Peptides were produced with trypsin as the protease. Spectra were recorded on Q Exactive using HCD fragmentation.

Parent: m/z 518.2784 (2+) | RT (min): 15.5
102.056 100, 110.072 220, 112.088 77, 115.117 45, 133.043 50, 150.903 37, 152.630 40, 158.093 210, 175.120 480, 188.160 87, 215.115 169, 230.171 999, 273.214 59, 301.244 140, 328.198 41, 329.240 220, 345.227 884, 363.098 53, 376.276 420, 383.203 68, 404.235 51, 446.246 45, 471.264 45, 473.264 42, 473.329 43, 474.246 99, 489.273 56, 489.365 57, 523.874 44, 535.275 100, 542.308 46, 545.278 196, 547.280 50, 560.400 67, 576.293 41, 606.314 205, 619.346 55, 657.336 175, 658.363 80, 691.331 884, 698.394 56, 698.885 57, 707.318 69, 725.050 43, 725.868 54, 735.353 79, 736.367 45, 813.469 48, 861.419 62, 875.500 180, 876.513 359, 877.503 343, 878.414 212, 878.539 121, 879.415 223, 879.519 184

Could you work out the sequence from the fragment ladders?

The uncharged mass of the precursor at m/z 518.2784 (2+) is 1034.542 Da.

y series read C-terminus first; origin at water plus a proton (19.018):
y1 175.120: +156.102 = R
y3 345.227: +170.107 = tentatively A + V, or G + L/I, order unknown
y5 547.280: +202.053 = tentatively D + S, order unknown
y6 707.318: +160.038 = C(+57.02)
Step from the final y ion to the whole peptide (MH+): 328.23 = V with the terminal +229.16

b ladder as read from the N-terminus, with a proton (1.007) as the base:
b1 329.240: +328.233 = V with the terminal +229.16
b2 489.273: +160.033 = C(+57.02)
b3 576.293: +87.020 = S
b4 691.331: +115.038 = D
b6 861.419: +170.088 = tentatively A + V, or G + L/I, order unknown
Whole peptide (MH+, less water) minus the last b ion: 156.12 = R

Putting the steps together: [TMT6plex]-VC[Carbamidomethyl]SD[gap 170.088]R. This is not a full sequence.

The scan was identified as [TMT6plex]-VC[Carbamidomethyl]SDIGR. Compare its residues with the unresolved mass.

170.088: IG, 170.106 by calculation
Calculated mass 1034.538 Da; observed 1034.542 Da.

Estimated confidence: probable
Ions assigned: 230.17 cleaved tag, 345.23 y3+, 691.33 b4+, 175.12 y1+, 329.24 b1+, 158.09 y1-NH3+, 215.12 y2-NH3+, 301.24 a1+, 112.09 R-NH3 immonium, 707.32 y6+, 861.42 b6+, 489.27 b2+, 363.10 int. C[Carbamidomethyl]SD, 133.04 C(cam) immonium, 547.28 y5+, 471.26 b2-H2O+, 328.20 y3-NH3+, 576.29 b3+